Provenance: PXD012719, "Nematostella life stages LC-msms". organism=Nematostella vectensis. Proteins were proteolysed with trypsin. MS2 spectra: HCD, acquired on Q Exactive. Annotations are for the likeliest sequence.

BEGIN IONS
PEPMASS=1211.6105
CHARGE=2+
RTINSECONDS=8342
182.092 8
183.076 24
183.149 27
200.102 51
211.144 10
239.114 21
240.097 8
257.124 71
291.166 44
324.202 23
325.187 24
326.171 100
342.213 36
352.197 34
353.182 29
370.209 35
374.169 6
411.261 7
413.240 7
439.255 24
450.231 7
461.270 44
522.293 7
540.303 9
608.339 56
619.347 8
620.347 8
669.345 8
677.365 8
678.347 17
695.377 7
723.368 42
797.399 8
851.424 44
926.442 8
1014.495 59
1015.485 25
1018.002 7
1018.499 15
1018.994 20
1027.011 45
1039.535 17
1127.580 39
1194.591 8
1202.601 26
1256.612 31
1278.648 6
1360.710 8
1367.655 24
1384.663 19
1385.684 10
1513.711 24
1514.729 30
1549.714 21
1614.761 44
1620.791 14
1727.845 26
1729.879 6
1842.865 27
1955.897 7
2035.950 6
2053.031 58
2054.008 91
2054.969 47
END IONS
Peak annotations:
182.09 → b2-H2O
183.08 → b2-NH3
183.15 → internal LP-CO
200.10 → b2
211.14 → internal LP
239.11 → b3-H2O
240.10 → b3-NH3
257.12 → b3
291.17 → y3
326.17 → internal PLD
342.21 → a4
352.20 → b4-H2O
353.18 → b4-NH3
370.21 → b4
439.26 → internal LPLD
450.23 → b5-NH3
461.27 → y5
540.30 → internal PLDLT
608.34 → y6
669.35 → internal PLDLTE
677.37 → b7-H2O
678.35 → b7-NH3
695.38 → b7
723.37 → y7
851.42 → y8
1014.50 → y9
1018.00 → y18-H2O 2+
1018.50 → y18-NH3 2+
1018.99 → y18-NH3 2+ M+1
1027.01 → y18 2+
1127.58 → y10
1202.60 → parent-H2O 2+
1256.61 → y11
1367.66 → y12-NH3
1384.66 → y12
1513.71 → y13
1614.76 → y14
1727.85 → y15
1842.87 → y16
2035.95 → y18-NH3
2053.03 → y18
Best candidate: QAGLPLDLTEQELYQDFGLGSK
Posterior probability: 0.99
Molecular formula: C108H168N26O37; Error: +0.0 ppm; From protein: Uncharacterized protein (NEMVEDRAFT_v1g203288, A7RWQ1); Species: Nematostella vectensis; Neutral mass: 2421.206 Da